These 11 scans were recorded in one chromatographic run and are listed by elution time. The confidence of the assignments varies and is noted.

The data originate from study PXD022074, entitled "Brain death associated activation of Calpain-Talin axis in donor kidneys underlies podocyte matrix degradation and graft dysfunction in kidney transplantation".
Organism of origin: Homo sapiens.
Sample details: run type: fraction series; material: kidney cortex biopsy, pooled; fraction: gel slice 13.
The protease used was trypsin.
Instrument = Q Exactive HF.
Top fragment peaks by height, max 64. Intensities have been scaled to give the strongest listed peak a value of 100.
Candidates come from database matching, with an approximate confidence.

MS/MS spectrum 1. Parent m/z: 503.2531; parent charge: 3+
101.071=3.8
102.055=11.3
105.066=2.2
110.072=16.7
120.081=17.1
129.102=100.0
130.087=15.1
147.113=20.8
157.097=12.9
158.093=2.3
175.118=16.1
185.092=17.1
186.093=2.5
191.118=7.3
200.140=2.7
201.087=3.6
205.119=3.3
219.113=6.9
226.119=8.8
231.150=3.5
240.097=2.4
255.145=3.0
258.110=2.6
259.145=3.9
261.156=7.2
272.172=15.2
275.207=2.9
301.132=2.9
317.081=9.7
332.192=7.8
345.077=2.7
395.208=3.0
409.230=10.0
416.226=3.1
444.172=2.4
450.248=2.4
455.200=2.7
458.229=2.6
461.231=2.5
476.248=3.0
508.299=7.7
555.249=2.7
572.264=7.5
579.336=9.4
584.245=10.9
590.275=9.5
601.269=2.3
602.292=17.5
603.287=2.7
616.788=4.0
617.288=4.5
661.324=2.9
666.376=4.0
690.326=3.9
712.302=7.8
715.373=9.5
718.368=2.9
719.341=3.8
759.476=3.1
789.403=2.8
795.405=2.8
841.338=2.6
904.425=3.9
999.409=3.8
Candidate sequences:
  KFAEQDAKEEANK | very strong, 99%
Formula: C64H102N18O24; Precursor mass error: +4.0 ppm
Fragment annotation: 129.102 y1-H2O+; 147.113 y1+; 120.081 Imm-F; 130.087 y1-NH3+; 102.055 Imm-E; 590.275 y5+; 332.192 y3+; 572.264 y5-H2O+; 261.156 y2+; 617.288 y11++ M+1; 616.788 y11++; 690.326 y12++; 904.425 y8+; 259.145 b2-NH3+; 101.071 Imm-Q; 719.341 b6+; 395.208 y7++; 476.248 b4+; 718.368 y6+; 789.403 y7+; 461.231 y4+; 444.172 int. AEQD

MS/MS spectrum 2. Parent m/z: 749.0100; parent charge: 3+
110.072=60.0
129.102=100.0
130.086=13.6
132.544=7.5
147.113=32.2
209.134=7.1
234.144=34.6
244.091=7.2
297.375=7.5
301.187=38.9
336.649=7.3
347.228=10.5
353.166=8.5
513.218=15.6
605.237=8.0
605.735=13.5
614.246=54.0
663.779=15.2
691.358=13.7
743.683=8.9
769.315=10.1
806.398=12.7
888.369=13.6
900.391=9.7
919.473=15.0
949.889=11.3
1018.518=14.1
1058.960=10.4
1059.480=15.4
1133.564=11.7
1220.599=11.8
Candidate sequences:
  KANDESNEHSDVIDSQELSK | very strong, 99%
Formula: C90H145N27O40; Precursor mass error: -2.7 ppm
Fragment annotation: 129.102 y1-H2O+; 110.072 Imm-H; 614.246 b11++; 234.144 y2+; 147.113 y1+; 513.218 b9++; 663.779 b12++; 919.473 y8+; 691.358 y6+; 888.369 b8+; 130.086 y1-NH3+; 605.735 b11-NH3++; 1220.599 y11+; 1133.564 y10+; 347.228 y3+; 1058.960 y19++; 769.315 b14-NH3++; 900.391 y16-NH3++; 605.237 b11-H2O++; 244.091 int. NE

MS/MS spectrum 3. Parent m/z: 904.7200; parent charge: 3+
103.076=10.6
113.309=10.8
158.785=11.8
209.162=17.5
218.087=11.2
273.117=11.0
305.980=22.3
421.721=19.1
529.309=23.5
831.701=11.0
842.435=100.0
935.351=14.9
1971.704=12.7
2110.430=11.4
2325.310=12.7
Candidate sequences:
  DSAQRDDM[Oxidation]IFEDC[Carbamidomethyl]GDVPSEPKER | weak, 60%
Fragment annotation: 842.435 y7+; 529.309 y4+; 421.721 y7++; 935.351 b8+

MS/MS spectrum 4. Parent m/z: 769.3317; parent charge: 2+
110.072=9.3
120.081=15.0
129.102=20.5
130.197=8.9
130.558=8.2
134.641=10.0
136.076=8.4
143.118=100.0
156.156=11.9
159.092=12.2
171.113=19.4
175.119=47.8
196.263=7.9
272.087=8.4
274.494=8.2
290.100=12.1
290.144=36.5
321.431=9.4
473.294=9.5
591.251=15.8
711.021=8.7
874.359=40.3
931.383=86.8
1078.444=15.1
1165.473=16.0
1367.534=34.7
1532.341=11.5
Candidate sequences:
  AVSDSFGPGEWDDR | very strong, 99%
Formula: C66H92N18O25; Precursor mass error: +0.5 ppm
Fragment annotation: 143.118 a2+; 931.383 y8+; 175.119 y1+; 874.359 y7+; 290.144 y2+; 1367.534 y12+; 171.113 b2+; 1165.473 y10+; 591.251 y4+; 1078.444 y9+; 120.081 Imm-F; 159.092 Imm-W

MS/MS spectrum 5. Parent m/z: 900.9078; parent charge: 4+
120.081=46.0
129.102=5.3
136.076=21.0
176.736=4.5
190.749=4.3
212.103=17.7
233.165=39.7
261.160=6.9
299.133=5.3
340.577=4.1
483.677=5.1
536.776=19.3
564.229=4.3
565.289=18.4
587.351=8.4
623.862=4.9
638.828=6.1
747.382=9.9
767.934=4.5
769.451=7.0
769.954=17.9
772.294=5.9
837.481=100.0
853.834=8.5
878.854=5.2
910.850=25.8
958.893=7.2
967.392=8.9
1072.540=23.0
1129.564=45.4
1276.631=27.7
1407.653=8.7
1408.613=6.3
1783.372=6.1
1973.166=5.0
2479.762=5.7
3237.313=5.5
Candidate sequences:
  LFPNSLDQTDM[Oxidation]HGDSEYNIMFGPDIC[Carbamidomethyl]GPGTKK | weak, 50%
  LFPNSLDQTDMHGDSEYNIM[Oxidation]FGPDIC[Carbamidomethyl]GPGTKK | very weak, 10%
Positional isomers that this scan does not fully resolve.
Fragment annotation (first sequence): 120.081 Imm-F; 1129.564 y11+; 233.165 a2+; 1276.631 y12+; 1072.540 y10+; 136.076 Imm-Y; 536.776 y10++; 565.289 y11++; 212.103 int. PN; 747.382 y7+; 587.351 y6+; 261.160 b2+; 638.828 y12++; 129.102 y1-H2O+; 299.133 int. PNS

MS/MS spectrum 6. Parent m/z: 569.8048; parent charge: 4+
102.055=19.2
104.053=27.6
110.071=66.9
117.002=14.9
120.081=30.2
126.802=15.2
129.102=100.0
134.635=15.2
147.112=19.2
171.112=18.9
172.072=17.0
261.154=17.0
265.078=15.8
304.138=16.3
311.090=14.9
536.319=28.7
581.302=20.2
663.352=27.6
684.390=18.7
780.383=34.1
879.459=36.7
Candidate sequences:
  LKLEAELGNMQGLVEDFKNK | strong, 90%
Formula: C100H166N26O32S; Precursor mass error: +0.8 ppm
Fragment annotation: 129.102 y1-H2O+; 879.459 y7+; 780.383 y6+; 120.081 Imm-F; 536.319 y4+; 104.053 Imm-M; 147.112 y1+; 102.055 Imm-E; 684.390 b6+; 261.154 y2+

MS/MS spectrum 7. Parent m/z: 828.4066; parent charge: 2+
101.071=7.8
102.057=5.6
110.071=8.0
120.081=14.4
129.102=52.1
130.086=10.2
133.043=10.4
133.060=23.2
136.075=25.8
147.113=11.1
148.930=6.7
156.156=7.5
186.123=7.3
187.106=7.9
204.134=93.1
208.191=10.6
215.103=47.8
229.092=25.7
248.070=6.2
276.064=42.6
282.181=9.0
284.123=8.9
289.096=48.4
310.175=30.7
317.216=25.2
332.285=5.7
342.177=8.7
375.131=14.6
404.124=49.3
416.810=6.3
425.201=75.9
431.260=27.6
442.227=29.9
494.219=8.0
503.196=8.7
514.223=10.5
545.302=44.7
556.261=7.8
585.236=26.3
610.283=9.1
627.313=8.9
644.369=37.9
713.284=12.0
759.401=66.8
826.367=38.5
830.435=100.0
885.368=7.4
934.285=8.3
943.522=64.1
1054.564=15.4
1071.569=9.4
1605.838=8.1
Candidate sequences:
  [Gln->pyro-Glu]-QVVDC[Carbamidomethyl]QLADVNNIGK | very strong, 99%
Formula: C69H114N20O25S; Precursor mass error: +0.1 ppm
Fragment annotation: 830.435 y8+; 204.134 y2+; 425.201 b4+; 759.401 y7+; 943.522 y9+; 129.102 y1-H2O+; 404.124 int. DC[Carbamidomethyl]Q; 289.096 int. C[Carbamidomethyl]Q; 215.103 int. VD; 545.302 y5+; 276.064 int. DC[Carbamidomethyl]; 826.367 b7+; 644.369 y6+; 310.175 b3+; 431.260 y4+; 585.236 b5+; 229.092 int. NN; 317.216 y3+; 1054.564 y10-NH3+; 375.131 int. VDC[Carbamidomethyl]; 713.284 b6+; 147.113 y1+; 133.043 Imm-C(cam); 130.086 y1-NH3+; 1071.569 y10+; 282.181 a3+; 342.177 int. NNI; 187.106 y2-NH3+; 101.071 Imm-Q; 186.123 y2-H2O+; 248.070 int. DC[Carbamidomethyl]-CO

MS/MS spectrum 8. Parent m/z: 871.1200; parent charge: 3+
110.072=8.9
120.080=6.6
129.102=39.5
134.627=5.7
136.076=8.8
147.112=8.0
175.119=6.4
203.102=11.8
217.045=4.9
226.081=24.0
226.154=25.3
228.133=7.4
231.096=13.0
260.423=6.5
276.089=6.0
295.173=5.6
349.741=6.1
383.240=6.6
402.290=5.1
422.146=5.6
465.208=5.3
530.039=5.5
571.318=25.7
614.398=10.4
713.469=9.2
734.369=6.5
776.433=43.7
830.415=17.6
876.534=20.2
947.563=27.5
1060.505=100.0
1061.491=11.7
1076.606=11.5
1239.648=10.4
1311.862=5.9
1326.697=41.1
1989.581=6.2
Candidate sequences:
  TEISFRPNDPKSYEAYVLNIVR | strong, 90%
Formula: C118H183N31O36; Precursor mass error: -2.3 ppm
Fragment annotation: 1060.505 b9+; 776.433 y13++; 1326.697 y11+; 947.563 y8+; 226.154 int. PK; 876.534 y7+; 231.096 b2+; 203.102 a2+; 1076.606 y9+; 614.398 y5+; 713.469 y6+; 136.076 Imm-Y; 228.133 int. LN; 120.080 Imm-F; 734.369 b6+; 175.119 y1+

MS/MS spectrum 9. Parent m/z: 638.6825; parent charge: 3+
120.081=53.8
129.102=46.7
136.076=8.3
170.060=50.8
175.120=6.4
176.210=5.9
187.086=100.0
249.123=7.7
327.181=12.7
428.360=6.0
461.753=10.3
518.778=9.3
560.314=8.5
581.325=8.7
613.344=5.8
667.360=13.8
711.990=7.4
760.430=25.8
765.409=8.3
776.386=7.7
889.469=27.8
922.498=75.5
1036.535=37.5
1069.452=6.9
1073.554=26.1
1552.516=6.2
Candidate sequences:
  [Gln->pyro-Glu]-QLKLDPSIFESLQKER | strong, 90%
Formula: C86H140N22O27; Precursor mass error: -0.1 ppm
Fragment annotation: 120.081 Imm-F; 1036.535 y8+; 889.469 y7+; 760.430 y6+; 667.360 y11++; 518.778 y8++; 581.325 b5+; 560.314 y4+; 765.409 b7+; 175.120 y1+

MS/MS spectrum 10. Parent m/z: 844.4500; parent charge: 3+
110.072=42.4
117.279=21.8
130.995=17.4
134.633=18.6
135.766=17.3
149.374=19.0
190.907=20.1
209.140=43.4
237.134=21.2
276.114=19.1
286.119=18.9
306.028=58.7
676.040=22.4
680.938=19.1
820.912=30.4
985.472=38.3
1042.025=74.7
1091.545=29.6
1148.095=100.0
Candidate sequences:
  HVLVILTDMSSYAEALREVSAAR | weak, 60%
Fragment annotation: 1148.095 y21++; 1042.025 y19++; 209.140 a2+; 110.072 Imm-H; 985.472 y18++; 820.912 y15++; 1091.545 y20++; 237.134 b2+

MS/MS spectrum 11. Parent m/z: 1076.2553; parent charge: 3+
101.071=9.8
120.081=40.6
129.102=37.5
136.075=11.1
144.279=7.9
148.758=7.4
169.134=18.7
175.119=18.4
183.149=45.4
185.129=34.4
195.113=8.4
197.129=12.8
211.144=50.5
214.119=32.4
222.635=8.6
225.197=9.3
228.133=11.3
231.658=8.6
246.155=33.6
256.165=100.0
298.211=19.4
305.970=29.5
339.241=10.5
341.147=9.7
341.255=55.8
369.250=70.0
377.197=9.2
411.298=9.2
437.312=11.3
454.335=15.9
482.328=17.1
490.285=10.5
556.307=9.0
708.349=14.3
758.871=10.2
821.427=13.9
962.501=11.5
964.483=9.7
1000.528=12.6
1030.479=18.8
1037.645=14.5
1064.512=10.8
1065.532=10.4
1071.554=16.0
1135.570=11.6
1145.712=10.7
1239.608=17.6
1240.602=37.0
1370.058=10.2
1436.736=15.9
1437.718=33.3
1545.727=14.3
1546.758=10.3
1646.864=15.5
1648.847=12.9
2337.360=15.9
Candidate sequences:
  LAALLPEPLKVIFLVNSGSEANELAM[Oxidation]LMAR | strong, 90%
Formula: C145H244N36O42S2; Precursor mass error: -2.0 ppm
Fragment annotation: 256.165 b3+; 369.250 b4+; 341.255 a4+; 120.081 Imm-F; 185.129 b2+; 246.155 y2+; 298.211 int. ALL; 175.119 y1+; 482.328 b5+; 1071.554 y10-CH4SO+; 454.335 a5+; 1545.727 y15-CH4SO+; 708.349 y6+; 821.427 y7+; 1000.528 y9-CH4SO+; 1135.570 y10+; 1064.512 y9+; 1145.712 b11+; 490.285 y4+; 339.241 int. PLK; 377.197 y3+